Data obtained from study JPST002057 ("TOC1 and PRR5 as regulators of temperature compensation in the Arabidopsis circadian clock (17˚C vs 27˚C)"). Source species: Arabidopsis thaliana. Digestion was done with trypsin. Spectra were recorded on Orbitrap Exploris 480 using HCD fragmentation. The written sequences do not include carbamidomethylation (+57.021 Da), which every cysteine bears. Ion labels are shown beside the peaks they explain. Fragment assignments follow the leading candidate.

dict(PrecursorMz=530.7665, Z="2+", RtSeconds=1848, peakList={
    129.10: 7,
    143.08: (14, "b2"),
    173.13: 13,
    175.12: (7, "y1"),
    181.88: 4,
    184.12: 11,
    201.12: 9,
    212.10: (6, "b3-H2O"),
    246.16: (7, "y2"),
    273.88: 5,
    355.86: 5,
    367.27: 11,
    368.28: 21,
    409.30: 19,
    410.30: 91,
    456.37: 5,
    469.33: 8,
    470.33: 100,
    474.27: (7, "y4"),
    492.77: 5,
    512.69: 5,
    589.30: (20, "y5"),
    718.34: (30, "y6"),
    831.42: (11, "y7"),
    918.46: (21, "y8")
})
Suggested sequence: AASLEDEVAR
Estimated confidence: confident
Formula: C43H73N13O18; Precursor mass error: -1.1 ppm; Intensity explained: 28%; Bonds covered: 7 of 9